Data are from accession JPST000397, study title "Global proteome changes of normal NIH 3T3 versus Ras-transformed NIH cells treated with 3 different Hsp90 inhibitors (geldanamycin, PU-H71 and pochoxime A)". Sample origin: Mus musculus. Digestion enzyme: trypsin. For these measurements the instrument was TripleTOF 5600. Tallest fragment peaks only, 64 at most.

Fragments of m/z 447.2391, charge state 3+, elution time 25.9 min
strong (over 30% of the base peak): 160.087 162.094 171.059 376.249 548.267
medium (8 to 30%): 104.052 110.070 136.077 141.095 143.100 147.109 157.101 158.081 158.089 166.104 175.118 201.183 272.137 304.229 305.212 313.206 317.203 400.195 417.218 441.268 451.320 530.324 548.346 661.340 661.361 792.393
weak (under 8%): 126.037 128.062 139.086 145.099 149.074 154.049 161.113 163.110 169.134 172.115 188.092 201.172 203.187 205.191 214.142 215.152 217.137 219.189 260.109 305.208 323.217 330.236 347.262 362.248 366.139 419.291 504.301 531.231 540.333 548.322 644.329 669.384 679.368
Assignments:
  175.118 y(1)+ +R
  417.218 y(3)+ +QN
  548.267 y(4)+ +M
  661.340 y(5)+ +L
  792.393 y(6)+ +M
  376.249 b(1)+ +[iTRAQ8plex]-A
  679.368 b(4)+ +ATM
  272.137 y(2)-NH3+
  400.195 y(3)-NH3+
  531.231 y(4)-NH3+
  644.329 y(5)-NH3+
  530.324 b(3)-H2O+
  661.361 b(4)-H2O+
  419.291 a(2)+
  104.052 immonium M
  305.212 whole tag
ID: [iTRAQ8plex]-AATMLMQNR
Confidence: secure
Competing matches: none found
Chemical formula: C48[13C]7H98N17[15N]O16S2 | Theoretical neutral mass: 1338.7055 Da | Precursor error: -7.5 ppm | Intensity explained: 30% | Bond coverage: 6 of 8 | From protein: Ras and Rab interactor 1 (Rin1, Q921Q7) | Protein positions: 356-364 | Order not fixed by the main ion series: A2-T3, Q7-N8